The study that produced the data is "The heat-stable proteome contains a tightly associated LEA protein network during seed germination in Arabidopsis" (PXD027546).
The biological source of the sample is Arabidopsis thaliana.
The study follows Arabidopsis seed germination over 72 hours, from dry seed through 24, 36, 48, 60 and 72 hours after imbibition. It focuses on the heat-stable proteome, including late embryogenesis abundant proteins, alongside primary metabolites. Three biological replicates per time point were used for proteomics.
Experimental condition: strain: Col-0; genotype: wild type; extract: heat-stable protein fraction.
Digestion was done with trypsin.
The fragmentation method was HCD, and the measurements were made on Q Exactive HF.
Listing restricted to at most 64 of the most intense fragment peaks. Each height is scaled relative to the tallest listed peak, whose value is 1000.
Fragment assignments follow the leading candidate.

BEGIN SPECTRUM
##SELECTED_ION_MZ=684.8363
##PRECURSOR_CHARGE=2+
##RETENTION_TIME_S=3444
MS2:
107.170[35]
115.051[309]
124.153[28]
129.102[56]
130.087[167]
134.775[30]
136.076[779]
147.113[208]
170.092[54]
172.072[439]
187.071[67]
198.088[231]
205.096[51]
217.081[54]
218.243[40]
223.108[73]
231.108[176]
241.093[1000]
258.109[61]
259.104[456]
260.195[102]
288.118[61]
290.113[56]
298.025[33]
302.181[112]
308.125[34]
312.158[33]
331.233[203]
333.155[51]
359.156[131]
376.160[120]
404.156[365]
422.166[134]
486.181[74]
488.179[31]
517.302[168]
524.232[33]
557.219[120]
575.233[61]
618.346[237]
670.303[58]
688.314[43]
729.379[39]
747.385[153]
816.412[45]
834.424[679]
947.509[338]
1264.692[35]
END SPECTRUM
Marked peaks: 147.113 [y1 +K], 260.195 [y2 +I], 331.233 [y3 +A], 517.302 [y5 +GE], 618.346 [y6 +T], 747.385 [y7 +E], 834.424 [y8 +S], 947.509 [y9 +L], 115.051 [b1 +(+43.01)-A], 172.072 [b2 +G], 259.104 [b3 +S], 422.166 [b4 +Y], 129.102 [y1-H2O], 130.087 [y1-NH3], 729.379 [y7-H2O], 816.412 [y8-H2O], 241.093 [b3-H2O], 404.156 [b4-H2O], 231.108 [a3], 187.071 [internal-GE], 217.081 [internal-SE], 258.109 [internal-GEA], 288.118 [internal-ETG], 290.113 [internal-GSY-H2O], 308.125 [internal-GSY], 359.156 [internal-TGEA], 136.076 [imm Y]
Call: (+43.01)-AGSYLSETGEAIK (90%)
Chemical formula: C58H93N15O23 | Monoisotopic mass: 1367.6569 Da | Matched intensity: 83% | Stretches of unproven order: G9-E10